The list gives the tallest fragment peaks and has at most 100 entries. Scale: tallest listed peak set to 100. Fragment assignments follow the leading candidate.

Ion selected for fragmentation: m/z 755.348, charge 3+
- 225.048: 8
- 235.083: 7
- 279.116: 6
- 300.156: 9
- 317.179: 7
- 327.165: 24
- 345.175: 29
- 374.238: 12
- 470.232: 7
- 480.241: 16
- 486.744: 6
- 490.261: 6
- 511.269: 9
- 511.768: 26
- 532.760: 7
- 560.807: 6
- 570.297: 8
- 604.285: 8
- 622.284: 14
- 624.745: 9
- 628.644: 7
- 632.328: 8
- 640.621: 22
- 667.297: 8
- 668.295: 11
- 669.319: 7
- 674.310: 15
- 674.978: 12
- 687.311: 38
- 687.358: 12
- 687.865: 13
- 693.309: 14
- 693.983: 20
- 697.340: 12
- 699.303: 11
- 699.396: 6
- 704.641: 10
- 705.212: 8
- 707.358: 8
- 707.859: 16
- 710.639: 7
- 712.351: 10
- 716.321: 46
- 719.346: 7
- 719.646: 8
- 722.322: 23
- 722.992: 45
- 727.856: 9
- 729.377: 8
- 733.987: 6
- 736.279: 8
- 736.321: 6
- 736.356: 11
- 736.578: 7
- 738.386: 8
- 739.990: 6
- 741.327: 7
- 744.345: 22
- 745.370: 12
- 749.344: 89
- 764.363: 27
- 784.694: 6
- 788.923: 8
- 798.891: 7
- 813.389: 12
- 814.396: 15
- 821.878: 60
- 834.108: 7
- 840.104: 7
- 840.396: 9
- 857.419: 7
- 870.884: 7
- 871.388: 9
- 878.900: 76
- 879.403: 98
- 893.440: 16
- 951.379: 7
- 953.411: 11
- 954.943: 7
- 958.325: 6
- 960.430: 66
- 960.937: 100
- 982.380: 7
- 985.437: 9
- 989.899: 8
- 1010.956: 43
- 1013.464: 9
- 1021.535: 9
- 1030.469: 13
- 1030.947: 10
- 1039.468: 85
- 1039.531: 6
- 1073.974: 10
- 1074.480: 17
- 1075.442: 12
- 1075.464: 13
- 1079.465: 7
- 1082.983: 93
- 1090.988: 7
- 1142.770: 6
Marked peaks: 317.179 [a4+], 327.165 [b4-H2O+], 345.175 [b4+], 374.238 [y3+], 511.269 [y8++], 560.807 [y9++], 622.284 [b6+], 632.328 [y5+], 674.310 [y16+++], 693.309 [y17+++], 722.322 [y18+++], 749.344 [precursor-H2O+++], 764.363 [y12++], 821.878 [y13++], 878.900 [y14++], 879.403 [y14++ isotope], 893.440 [y7+], 960.430 [y15++], 960.937 [y15++ isotope], 1010.956 [y16++], 1021.535 [y8+], 1030.469 [y17-H2O++], 1030.947 [y17-NH3++], 1039.468 [y17++], 1073.974 [y18-H2O++], 1074.480 [y18-NH3++], 1082.983 [y18++]
Hits:
- VSGTYNN(+0.98)DEYVKFNEELNK, high
Elemental formula: C99H146N24O37
Calculated mass: 2263.0281 Da
Intensity explained: 55%
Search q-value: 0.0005
Measured neutral mass: 2263.022 Da
Order taken from the database: D8-Y10, F13-N14, L17-K19

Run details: Source species: Flavobacterium sp. F52. Cultures harvested at mid-late growth, lysed by boiling in LDS buffer, single SDS-PAGE gel band excised, reduced/alkylated, trypsin digested; nanoLC-ESI-MS/MS on Orbitrap Fusion, 60 min gradient, 25 cm column; MaxQuant LFQ. Conditions of this sample: strain: DSM2064 (UW101); material: whole cells; medium: minimal A medium with xyloglucan. Protease for the digest: trypsin. The experiment used Orbitrap Fusion as its mass spectrometer.